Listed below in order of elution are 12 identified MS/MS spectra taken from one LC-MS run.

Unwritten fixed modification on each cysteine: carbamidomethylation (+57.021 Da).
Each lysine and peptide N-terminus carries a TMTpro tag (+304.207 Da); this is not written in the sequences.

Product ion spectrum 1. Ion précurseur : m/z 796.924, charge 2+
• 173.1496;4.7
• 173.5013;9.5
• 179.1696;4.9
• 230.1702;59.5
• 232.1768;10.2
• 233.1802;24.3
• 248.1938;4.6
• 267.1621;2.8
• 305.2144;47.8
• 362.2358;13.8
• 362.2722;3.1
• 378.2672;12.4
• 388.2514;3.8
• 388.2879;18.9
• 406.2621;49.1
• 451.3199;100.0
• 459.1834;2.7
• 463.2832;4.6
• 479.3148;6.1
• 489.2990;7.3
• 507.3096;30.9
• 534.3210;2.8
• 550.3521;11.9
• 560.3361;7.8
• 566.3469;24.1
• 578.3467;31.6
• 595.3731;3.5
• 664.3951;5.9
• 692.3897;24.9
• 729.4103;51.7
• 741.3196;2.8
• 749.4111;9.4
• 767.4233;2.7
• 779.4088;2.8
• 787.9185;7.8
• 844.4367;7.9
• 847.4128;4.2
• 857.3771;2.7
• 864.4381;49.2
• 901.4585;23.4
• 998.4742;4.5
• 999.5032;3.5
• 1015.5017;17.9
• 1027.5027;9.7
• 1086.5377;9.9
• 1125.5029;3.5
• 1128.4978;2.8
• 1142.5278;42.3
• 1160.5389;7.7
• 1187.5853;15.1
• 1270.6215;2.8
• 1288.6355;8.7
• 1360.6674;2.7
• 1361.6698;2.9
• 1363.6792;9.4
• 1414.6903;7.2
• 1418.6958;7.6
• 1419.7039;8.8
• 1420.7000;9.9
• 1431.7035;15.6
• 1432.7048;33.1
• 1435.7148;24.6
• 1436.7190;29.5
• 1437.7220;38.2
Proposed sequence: TTANGDYDK, 99%
Molecular formula: C56[13C]14H111N13[15N]4O24; Bond coverage: 8 of 8; From protein: Claudin-5 (Cldn5, Q9JKD6); Location: 206-214; Organism: Rattus norvegicus
Interpreted peaks:
- tag ion, 305.21
- a1, 378.27
- b1, 406.26
- y1, 451.32
- a2, 479.31
- b2-H2O, 489.30
- b2, 507.31
- a3, 550.35
- b3-H2O, 560.34
- y2, 566.35
- b3, 578.35
- a4, 664.40
- b4, 692.39
- y3, 729.41
- b5, 749.41
- precursor-H2O 2+, 787.92
- y4, 844.44
- b6-NH3, 847.41
- b6, 864.44
- y5, 901.46
- y6-NH3, 998.47
- a7, 999.50
- y6, 1015.50
- b7, 1027.50
- y7, 1086.54
- b8-NH3, 1125.50
- b8, 1142.53
- y8, 1187.59

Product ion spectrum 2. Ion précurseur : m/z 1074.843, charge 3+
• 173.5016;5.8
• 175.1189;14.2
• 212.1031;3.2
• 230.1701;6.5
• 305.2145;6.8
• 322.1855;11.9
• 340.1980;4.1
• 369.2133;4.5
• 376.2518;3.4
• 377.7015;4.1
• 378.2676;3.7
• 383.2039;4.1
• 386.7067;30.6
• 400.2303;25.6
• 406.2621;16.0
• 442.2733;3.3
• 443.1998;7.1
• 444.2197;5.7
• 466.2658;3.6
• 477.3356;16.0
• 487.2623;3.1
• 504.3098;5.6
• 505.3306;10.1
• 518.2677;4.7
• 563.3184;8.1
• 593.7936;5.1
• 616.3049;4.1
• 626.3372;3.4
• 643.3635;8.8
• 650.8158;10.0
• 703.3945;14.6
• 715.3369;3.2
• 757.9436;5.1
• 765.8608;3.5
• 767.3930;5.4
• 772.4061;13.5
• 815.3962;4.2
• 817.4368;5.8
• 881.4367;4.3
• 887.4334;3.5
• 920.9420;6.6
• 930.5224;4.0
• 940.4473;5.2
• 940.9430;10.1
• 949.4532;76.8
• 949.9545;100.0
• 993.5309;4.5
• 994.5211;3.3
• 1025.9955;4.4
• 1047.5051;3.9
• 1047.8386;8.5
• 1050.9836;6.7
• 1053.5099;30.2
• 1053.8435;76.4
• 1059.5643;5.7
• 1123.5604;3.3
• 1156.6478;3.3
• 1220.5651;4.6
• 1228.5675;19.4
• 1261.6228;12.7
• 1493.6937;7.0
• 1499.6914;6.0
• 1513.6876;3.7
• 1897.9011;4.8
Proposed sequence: TVM(ox)DGGLESDGPNVTENGLEDESRPQR, 99%
Molecular formula: C124[13C]7H213N37[15N]2O53S; Bond coverage: 18 of 26
Interpreted peaks:
- y1, 175.12
- int(PN), 212.10
- tag ion, 305.21
- y5 2+, 322.19
- y6-H2O 2+, 377.70
- a1, 378.27
- y3-NH3, 383.20
- y6 2+, 386.71
- y3, 400.23
- b1, 406.26
- y7 2+, 444.22
- a2, 477.34
- b2, 505.33
- y10 2+, 593.79
- y5-NH3, 626.34
- y5, 643.36
- y11 2+, 650.82
- b4-CH4SO, 703.39
- y12 2+, 715.34
- y13 2+, 765.86
- b4, 767.39
- y6, 772.41
- y14 2+, 815.40
- b6-CH4SO, 817.44
- b6, 881.44
- y7, 887.43
- y16 2+, 920.94
- b7-CH4SO, 930.52
- y17-H2O 2+, 940.45
- y17-NH3 2+, 940.94
- y17 2+, 949.45
- y17 2+ M+1, 949.95
- b7, 994.52
- precursor-CH4SO 3+, 1053.51
- precursor-CH4SO 3+ M+1, 1053.84
- b8-CH4SO, 1059.56
- b8, 1123.56
- y23 2+, 1228.57
- b10-CH4SO, 1261.62
- y13-NH3, 1513.69
- y17, 1897.90

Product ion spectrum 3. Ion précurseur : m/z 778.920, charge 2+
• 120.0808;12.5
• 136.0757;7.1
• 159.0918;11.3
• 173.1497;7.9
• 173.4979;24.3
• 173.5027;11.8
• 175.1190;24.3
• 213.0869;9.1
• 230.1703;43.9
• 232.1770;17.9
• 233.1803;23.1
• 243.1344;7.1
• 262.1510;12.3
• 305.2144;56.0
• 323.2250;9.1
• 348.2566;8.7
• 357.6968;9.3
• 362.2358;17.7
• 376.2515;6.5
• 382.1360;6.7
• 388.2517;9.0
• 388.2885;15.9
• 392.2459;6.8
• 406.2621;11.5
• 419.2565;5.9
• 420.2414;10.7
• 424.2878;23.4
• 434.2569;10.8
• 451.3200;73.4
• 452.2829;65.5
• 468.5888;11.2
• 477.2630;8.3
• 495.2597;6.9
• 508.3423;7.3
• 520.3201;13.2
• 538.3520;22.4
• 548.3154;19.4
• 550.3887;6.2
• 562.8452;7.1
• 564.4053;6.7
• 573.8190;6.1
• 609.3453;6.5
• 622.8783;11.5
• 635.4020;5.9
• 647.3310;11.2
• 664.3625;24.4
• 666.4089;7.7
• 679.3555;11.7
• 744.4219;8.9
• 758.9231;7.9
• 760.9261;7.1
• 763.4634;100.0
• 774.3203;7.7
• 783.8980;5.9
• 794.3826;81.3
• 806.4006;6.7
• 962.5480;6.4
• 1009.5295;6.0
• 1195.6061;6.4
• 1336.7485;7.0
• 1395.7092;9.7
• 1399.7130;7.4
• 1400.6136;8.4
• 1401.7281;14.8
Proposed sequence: GWMDPQSK, 99%
Molecular formula: C57[13C]14H111N13[15N]4O19S; Bond coverage: 7 of 7; From protein: P2X purinoceptor 7 (P2rx7, Q64663); Location: 138-145; Organism: Rattus norvegicus
Interpreted peaks:
- immonium W, 159.09
- tag ion, 305.21
- b1, 362.24
- y1, 451.32
- a2, 520.32
- y2, 538.35
- b2, 548.32
- y3, 666.41
- b3, 679.36
- y4, 763.46
- b4, 794.38
- y6, 1009.53
- y7, 1195.61

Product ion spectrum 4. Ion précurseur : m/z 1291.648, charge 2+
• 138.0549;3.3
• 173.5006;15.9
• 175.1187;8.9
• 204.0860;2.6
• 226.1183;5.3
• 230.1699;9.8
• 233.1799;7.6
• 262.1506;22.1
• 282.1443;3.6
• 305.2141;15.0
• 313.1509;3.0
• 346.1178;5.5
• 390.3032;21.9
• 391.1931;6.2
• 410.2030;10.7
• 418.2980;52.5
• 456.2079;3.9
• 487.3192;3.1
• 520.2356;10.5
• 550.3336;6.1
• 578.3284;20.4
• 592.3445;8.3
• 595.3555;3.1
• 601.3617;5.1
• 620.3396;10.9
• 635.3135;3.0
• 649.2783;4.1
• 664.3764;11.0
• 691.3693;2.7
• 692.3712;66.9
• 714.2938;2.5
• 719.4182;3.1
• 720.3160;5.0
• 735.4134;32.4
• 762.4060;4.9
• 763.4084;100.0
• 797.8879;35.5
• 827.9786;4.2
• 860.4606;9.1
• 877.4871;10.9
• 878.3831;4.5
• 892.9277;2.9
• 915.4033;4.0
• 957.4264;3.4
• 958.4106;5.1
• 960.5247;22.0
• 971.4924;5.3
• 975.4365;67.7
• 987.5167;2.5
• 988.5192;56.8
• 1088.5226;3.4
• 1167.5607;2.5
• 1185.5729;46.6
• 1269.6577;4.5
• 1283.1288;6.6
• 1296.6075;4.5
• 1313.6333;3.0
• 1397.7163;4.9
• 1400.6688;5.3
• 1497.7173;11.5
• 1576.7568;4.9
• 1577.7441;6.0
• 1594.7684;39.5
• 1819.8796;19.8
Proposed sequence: LCNAPQPPSQPLPGTAEEESR, 99%
Molecular formula: C103[13C]7H177N29[15N]2O38S; Bond coverage: 19 of 20; From protein: Echinoderm microtubule-associated protein-like 4 (Eml4, A0A0G2K2Z0); Location: 905-925; Organism: Rattus norvegicus
Interpreted peaks:
- y1, 175.12
- int(PQ), 226.12
- y2, 262.15
- int(PPS), 282.14
- tag ion, 305.21
- int(PSQ), 313.15
- int(CNA), 346.12
- a1, 390.30
- y3, 391.19
- int(QPPS), 410.20
- b1, 418.30
- int(PGTAE), 456.21
- y4, 520.24
- a2, 550.33
- b2, 578.33
- int(PPSQPL), 620.34
- int(PQPPSQ), 635.31
- y5, 649.28
- a3, 664.38
- b3, 692.37
- y6, 720.32
- a4, 735.41
- b4, 763.41
- y15 2+, 797.89
- b5, 860.46
- y8, 878.38
- y9-H2O, 957.43
- y9-NH3, 958.41
- a6, 960.52
- b6-NH3, 971.49
- y9, 975.44
- b6, 988.52
- y10, 1088.52
- y11-H2O, 1167.56
- y11, 1185.57
- b9, 1269.66
- precursor-NH3 2+, 1283.13
- y12-NH3, 1296.61
- y12, 1313.63
- b10, 1397.72
- y13, 1400.67
- y14, 1497.72
- y15-H2O, 1576.76
- y15-NH3, 1577.74
- y15, 1594.77
- y17, 1819.88

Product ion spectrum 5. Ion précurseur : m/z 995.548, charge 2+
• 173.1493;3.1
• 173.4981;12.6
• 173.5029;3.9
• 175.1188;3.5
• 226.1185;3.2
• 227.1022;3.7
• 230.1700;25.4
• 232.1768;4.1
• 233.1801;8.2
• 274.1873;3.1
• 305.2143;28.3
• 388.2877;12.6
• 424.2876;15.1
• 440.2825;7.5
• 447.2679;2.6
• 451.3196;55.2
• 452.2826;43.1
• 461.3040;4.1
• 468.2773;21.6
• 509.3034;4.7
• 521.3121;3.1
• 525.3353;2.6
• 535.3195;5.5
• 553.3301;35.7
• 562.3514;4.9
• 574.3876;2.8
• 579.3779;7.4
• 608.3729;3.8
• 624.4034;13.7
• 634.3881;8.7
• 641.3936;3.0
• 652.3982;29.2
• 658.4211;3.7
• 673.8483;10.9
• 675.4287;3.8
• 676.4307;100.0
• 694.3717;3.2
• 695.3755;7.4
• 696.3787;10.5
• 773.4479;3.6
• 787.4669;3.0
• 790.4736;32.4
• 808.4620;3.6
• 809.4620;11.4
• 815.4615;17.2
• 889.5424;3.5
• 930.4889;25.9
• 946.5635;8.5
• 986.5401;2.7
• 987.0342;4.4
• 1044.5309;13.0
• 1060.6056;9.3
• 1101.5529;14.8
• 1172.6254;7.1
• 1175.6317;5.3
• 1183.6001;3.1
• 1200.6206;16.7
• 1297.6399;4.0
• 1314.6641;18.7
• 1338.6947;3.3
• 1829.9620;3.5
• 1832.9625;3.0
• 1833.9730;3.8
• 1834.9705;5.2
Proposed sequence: FTVYDNGVNPQK, 99%
Molecular formula: C78[13C]14H142N18[15N]4O26; Bond coverage: 11 of 11; From protein: Tubby protein homolog (Tub, O88808); Location: 340-351; Organism: Rattus norvegicus
Interpreted peaks:
- int(PQ), 226.12
- tag ion, 305.21
- a1, 424.29
- y1, 451.32
- b1, 452.28
- a2, 525.34
- b2-H2O, 535.32
- b2, 553.33
- y2-NH3, 562.35
- y2, 579.38
- a3, 624.40
- b3-H2O, 634.39
- b3, 652.40
- y3-H2O, 658.42
- y3, 676.43
- y4-NH3, 773.45
- a4, 787.47
- y4, 790.47
- b4, 815.46
- y5, 889.54
- b5, 930.49
- y6, 946.56
- precursor-H2O 2+, 986.54
- precursor-NH3 2+, 987.03
- b6, 1044.53
- y7, 1060.61
- b7, 1101.55
- a8, 1172.63
- y8, 1175.63
- b8-NH3, 1183.60
- b8, 1200.62
- b9-NH3, 1297.64
- b9, 1314.66
- y9, 1338.69

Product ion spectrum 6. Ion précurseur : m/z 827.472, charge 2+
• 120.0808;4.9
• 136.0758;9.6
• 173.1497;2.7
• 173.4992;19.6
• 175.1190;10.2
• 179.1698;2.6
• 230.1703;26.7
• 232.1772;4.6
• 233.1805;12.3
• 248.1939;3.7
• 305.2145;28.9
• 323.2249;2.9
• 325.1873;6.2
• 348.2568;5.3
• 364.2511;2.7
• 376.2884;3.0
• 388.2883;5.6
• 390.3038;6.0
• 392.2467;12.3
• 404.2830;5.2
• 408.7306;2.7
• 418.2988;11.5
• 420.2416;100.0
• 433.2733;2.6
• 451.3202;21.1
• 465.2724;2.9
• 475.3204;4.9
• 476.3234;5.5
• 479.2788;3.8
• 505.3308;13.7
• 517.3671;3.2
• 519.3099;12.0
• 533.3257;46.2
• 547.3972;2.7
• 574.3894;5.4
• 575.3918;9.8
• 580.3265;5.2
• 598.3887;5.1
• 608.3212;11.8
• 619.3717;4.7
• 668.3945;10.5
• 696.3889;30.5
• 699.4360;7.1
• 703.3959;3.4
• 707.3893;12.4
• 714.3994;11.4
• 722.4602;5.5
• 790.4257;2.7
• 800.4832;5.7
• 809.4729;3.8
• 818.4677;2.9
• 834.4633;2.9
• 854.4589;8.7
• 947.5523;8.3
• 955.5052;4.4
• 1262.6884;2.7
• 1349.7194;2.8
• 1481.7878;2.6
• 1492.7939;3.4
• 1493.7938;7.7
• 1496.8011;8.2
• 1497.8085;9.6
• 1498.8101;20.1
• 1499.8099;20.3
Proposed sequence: SSEVFTTFK, 99%
Molecular formula: C64[13C]14H122N12[15N]4O22; Bond coverage: 8 of 8
Interpreted peaks:
- immonium F, 120.08
- tag ion, 305.21
- a1, 364.25
- b1, 392.25
- y1, 451.32
- y5-H2O 2+, 465.27
- b2, 479.28
- a3, 580.33
- y2, 598.39
- b3, 608.32
- y3, 699.44
- b4, 707.39
- y4, 800.48
- precursor-H2O 2+, 818.47
- b5, 854.46
- y5, 947.55
- b6, 955.51
- y8, 1262.69

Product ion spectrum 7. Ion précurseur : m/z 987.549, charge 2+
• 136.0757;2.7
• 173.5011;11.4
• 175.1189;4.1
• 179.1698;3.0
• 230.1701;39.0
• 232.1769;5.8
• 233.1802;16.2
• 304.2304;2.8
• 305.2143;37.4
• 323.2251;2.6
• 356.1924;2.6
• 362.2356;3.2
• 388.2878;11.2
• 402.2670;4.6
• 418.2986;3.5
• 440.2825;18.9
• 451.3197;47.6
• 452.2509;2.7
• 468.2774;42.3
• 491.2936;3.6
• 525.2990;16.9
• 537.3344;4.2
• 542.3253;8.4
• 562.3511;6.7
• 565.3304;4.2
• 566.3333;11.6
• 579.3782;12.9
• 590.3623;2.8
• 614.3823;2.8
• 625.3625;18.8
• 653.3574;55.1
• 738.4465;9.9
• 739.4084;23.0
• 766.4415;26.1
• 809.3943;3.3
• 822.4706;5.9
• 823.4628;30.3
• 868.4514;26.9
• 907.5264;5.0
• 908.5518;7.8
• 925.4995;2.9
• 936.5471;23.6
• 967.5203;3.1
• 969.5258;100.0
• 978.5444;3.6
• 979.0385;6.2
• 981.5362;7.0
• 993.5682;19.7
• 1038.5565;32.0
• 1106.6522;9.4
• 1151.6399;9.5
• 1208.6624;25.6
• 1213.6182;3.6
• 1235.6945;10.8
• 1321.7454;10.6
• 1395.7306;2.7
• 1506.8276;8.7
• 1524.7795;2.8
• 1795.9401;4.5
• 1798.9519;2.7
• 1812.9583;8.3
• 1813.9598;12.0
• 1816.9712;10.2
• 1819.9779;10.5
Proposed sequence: YGQLGLGIECQK, 99%
Molecular formula: C75[13C]14H146N18[15N]4O25S; Bond coverage: 11 of 11
Interpreted peaks:
- immonium Y, 136.08
- tag ion, 305.21
- int(GQLG), 356.19
- a1, 440.28
- y1, 451.32
- b1, 468.28
- b2, 525.30
- y2-NH3, 562.35
- y2, 579.38
- a3, 625.36
- b3, 653.36
- a4, 738.45
- y3, 739.41
- b4, 766.44
- b5, 823.46
- y4, 868.45
- a6, 908.55
- b6, 936.55
- precursor-H2O 2+, 978.54
- precursor-NH3 2+, 979.04
- y5, 981.54
- b7, 993.57
- y6, 1038.56
- b8, 1106.65
- y7, 1151.64
- y8, 1208.66
- b9, 1235.69
- y9, 1321.75
- b10, 1395.73
- y11, 1506.83

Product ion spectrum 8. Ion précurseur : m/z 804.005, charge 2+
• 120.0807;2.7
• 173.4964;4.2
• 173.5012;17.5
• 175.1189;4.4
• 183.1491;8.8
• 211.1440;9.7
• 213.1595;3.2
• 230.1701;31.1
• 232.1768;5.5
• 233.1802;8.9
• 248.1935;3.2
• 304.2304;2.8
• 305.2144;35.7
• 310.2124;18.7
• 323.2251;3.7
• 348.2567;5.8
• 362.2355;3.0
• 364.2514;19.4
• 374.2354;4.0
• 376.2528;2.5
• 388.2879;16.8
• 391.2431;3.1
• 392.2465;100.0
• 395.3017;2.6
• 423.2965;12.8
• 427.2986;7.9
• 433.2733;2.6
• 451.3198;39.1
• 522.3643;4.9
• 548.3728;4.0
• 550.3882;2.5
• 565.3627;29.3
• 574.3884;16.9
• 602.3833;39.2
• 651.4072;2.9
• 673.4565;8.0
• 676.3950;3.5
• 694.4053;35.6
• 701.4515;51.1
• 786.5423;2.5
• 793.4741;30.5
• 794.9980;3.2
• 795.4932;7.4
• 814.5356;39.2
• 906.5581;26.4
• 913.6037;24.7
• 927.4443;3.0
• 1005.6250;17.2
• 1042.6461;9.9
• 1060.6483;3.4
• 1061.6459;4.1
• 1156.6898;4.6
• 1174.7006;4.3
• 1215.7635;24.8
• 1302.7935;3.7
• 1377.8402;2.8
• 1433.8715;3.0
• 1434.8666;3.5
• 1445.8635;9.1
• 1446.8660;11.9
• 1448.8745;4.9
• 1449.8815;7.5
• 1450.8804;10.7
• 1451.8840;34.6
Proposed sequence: SPIVLVENK, 99%
Molecular formula: C61[13C]14H129N13[15N]4O20; Bond coverage: 7 of 8; From protein: Protein prenyltransferase alpha subunit repeat containing 1 (Ptar1, D3ZWG9); Location: 129-137; Organism: Rattus norvegicus
Interpreted peaks:
- int(PI-CO), 183.15
- int(PI), 211.14
- int(IV), 213.16
- tag ion, 305.21
- int(PIV), 310.21
- a1, 364.25
- b1, 392.25
- int(PIVL), 423.30
- y1, 451.32
- int(PIVLV), 522.36
- y2, 565.36
- a3, 574.39
- b3, 602.38
- int(PIVLVE), 651.41
- a4, 673.46
- y3-H2O, 676.40
- y3, 694.41
- b4, 701.45
- a5, 786.54
- y4, 793.47
- precursor-H2O 2+, 795.00
- precursor-NH3 2+, 795.49
- b5, 814.54
- y5, 906.56
- b6, 913.60
- y6, 1005.63
- b7, 1042.65
- b8, 1156.69
- y8, 1215.76

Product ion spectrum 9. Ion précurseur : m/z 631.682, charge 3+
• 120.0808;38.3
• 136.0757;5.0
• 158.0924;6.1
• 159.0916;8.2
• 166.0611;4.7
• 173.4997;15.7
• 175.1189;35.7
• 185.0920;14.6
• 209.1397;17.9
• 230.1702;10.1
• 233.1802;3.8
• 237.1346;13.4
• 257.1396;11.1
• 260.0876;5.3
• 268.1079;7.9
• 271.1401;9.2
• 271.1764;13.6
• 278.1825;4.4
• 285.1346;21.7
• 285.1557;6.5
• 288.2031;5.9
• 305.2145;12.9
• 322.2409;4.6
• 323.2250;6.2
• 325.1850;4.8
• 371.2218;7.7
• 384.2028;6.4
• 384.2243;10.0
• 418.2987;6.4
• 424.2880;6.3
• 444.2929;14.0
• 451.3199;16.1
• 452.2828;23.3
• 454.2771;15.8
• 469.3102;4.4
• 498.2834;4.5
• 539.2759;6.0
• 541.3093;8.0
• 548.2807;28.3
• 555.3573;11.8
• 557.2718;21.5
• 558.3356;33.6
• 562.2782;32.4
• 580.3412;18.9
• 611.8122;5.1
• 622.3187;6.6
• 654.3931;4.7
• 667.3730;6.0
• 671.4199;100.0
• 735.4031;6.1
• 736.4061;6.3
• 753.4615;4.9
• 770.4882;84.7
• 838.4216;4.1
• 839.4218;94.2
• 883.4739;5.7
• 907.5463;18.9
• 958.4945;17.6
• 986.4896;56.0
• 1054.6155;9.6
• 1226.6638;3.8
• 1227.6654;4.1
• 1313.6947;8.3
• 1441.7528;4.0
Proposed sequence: FQSGDFHVINGVLR, 99%
Molecular formula: C80[13C]7H134N22[15N]2O23; Bond coverage: 11 of 13; From protein: Exportin-2 (Cse1l, A0ABK0L107); Location: 138-151; Organism: Rattus norvegicus
Interpreted peaks:
- immonium F, 120.08
- y1-NH3, 158.09
- y1, 175.12
- int(HV-CO), 209.14
- int(HV), 237.13
- int(FH-CO), 257.14
- int(SGD), 260.09
- int(NGV), 271.14
- y2-NH3, 271.18
- int(FH), 285.13
- int(ING), 285.16
- y2, 288.20
- tag ion, 305.21
- int(FHV), 384.20
- int(VING), 384.22
- a1, 424.29
- y4, 444.29
- b1, 452.28
- y8 2+, 454.28
- y5-NH3, 541.31
- y5, 558.34
- b7 2+, 562.28
- b2, 580.34
- b8 2+, 611.81
- y6-NH3, 654.39
- b3, 667.37
- y6, 671.42
- y7-NH3, 753.46
- y7, 770.49
- b5, 839.42
- y8, 907.55
- a6, 958.49
- b6, 986.49
- y9, 1054.62
- y11, 1226.66
- y11 M+1, 1227.67
- y12, 1313.69
- y13, 1441.75

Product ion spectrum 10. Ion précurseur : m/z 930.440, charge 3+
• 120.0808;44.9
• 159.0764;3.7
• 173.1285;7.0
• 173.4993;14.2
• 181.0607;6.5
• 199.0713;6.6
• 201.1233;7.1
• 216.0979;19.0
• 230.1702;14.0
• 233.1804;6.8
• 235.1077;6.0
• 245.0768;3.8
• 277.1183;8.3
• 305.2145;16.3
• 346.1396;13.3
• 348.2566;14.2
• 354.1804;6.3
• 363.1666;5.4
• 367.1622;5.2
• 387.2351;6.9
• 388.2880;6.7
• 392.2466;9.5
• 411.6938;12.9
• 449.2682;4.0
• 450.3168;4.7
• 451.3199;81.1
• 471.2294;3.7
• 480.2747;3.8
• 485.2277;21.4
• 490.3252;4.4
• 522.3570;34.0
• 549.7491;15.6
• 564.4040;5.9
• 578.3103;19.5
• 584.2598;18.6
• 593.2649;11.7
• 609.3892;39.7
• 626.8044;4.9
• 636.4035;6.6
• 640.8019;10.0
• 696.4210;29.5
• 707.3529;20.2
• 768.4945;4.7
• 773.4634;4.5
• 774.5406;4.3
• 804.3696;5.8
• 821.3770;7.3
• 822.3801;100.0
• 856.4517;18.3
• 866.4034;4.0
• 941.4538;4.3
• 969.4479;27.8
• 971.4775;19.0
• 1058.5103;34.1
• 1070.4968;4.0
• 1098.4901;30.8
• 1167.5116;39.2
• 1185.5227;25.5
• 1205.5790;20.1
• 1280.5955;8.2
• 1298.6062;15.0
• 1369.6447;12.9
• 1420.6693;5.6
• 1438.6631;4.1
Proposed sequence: SGEEDFESLASQFSDCSSAK, 99%
Molecular formula: C105[13C]14H183N25[15N]4O45S; Bond coverage: 18 of 19; From protein: Peptidyl-prolyl cis-trans isomerase (Pin1, B0BNL2); Location: 100-119; Organism: Rattus norvegicus
Interpreted peaks:
- immonium F, 120.08
- int(AS), 159.08
- int(SL-CO), 173.13
- int(SL), 201.12
- int(SQ), 216.10
- int(FS), 235.11
- int(ED), 245.08
- int(FE), 277.12
- tag ion, 305.21
- int(SQF), 363.17
- b1, 392.25
- b2, 449.27
- y1, 451.32
- y2, 522.36
- b3, 578.31
- y3, 609.39
- y4, 696.42
- b4, 707.35
- b5-H2O, 804.37
- b5, 822.38
- y5, 856.45
- a6, 941.45
- b6, 969.45
- y6, 971.48
- y7, 1058.51
- a7, 1070.50
- b7, 1098.49
- b8-H2O, 1167.51
- b8, 1185.52
- y8, 1205.58
- b9-H2O, 1280.60
- b9, 1298.61
- b10, 1369.64
- y10, 1420.67
- b11-H2O, 1438.66

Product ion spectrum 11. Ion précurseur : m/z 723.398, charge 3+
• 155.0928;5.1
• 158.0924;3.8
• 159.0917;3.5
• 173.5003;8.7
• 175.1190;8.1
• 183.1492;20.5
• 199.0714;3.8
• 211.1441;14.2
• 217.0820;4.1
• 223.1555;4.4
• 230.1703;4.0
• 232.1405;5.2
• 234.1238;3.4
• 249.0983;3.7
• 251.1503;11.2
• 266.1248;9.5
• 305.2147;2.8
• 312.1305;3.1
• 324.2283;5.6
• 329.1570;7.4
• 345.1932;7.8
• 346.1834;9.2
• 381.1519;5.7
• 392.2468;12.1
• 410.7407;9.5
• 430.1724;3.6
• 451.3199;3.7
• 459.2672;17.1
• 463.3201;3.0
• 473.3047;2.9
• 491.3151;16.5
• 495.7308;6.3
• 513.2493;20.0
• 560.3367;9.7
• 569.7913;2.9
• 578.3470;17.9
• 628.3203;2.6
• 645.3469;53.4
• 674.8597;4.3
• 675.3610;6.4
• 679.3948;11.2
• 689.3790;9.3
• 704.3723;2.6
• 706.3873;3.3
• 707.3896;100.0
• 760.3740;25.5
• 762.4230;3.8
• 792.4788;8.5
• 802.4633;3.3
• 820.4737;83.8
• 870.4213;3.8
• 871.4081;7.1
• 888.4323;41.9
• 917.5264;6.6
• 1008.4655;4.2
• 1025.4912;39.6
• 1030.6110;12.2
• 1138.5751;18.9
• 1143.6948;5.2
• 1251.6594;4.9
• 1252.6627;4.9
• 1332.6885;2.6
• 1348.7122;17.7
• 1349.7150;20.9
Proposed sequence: SVSELPILHQDWLNGR, 99%
Molecular formula: C91[13C]7H155N25[15N]2O28; Bond coverage: 15 of 15
Interpreted peaks:
- y1-NH3, 158.09
- immonium W, 159.09
- y1, 175.12
- int(LP-CO), 183.15
- int(SE-H2O), 199.07
- int(LP), 211.14
- int(SE), 217.08
- int(LH-CO), 223.16
- y2, 232.14
- int(LH), 251.15
- int(HQ), 266.12
- tag ion, 305.21
- int(LPI), 324.23
- y3-NH3, 329.16
- y3, 346.18
- int(HQD), 381.15
- b1, 392.25
- int(QDW), 430.17
- y4, 459.27
- a2, 463.32
- b2-H2O, 473.30
- b2, 491.32
- y8 2+, 513.25
- b3-H2O, 560.34
- y9 2+, 569.79
- b3, 578.35
- y5-NH3, 628.32
- y5, 645.35
- y11 2+, 674.86
- y11 2+ M+1, 675.36
- a4, 679.39
- b4-H2O, 689.38
- int(PILHQD), 704.37
- b4, 707.39
- y6, 760.37
- b11 2+, 762.42
- a5, 792.48
- b5-H2O, 802.46
- b5, 820.47
- y7-H2O, 870.42
- y7-NH3, 871.41
- y7, 888.43
- b6, 917.53
- y8-NH3, 1008.47
- y8, 1025.49
- b7, 1030.61
- y9, 1138.58
- b8, 1143.69
- y10, 1251.66
- y10 M+1, 1252.66
- y11, 1348.71
- y11 M+1, 1349.72

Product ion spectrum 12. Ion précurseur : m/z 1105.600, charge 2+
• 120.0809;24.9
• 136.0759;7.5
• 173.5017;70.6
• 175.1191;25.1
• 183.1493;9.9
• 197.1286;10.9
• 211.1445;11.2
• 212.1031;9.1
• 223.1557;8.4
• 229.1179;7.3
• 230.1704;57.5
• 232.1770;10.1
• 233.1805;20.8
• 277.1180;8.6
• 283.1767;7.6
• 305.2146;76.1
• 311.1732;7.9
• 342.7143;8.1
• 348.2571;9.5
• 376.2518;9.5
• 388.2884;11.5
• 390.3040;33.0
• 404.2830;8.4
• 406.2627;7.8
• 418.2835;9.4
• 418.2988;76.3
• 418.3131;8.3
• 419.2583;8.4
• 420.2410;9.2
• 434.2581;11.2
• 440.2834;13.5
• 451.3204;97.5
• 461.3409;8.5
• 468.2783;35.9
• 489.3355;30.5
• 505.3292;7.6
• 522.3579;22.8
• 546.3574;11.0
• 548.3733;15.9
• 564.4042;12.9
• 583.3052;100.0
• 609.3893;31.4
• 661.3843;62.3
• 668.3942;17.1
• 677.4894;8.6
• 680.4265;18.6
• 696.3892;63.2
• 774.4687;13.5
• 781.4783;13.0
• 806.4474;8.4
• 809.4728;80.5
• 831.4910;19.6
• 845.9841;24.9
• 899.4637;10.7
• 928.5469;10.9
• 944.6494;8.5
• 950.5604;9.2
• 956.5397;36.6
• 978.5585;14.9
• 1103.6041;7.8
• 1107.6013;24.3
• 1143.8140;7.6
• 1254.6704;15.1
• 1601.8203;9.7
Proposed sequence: LAGDLGFEFFEASAK, 99%
Molecular formula: C91[13C]14H158N18[15N]4O29; Bond coverage: 14 of 14; From protein: GTP-binding protein Rab-3D (Rab3d, Q63942); Location: 153-167; Organism: Rattus norvegicus
Interpreted peaks:
- immonium F, 120.08
- int(DL), 229.12
- int(FE), 277.12
- tag ion, 305.21
- a1, 390.30
- b1, 418.30
- y1, 451.32
- a2, 461.34
- b2, 489.34
- y2-NH3, 505.33
- y2, 522.36
- b3, 546.36
- y3, 609.39
- b4, 661.38
- y4, 680.43
- b5, 774.47
- y5, 809.47
- b6, 831.49
- a7, 950.56
- y6, 956.54
- b7, 978.56
- y7, 1103.60
- b8, 1107.60
- b9, 1254.67
- b12, 1601.82

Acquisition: The sample was sourced from Rattus norvegicus. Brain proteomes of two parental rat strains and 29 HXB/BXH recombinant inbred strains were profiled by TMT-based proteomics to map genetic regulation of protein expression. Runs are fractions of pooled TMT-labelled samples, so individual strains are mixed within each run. The digest was prepared with trypsin. Acquired on Orbitrap Fusion with HCD.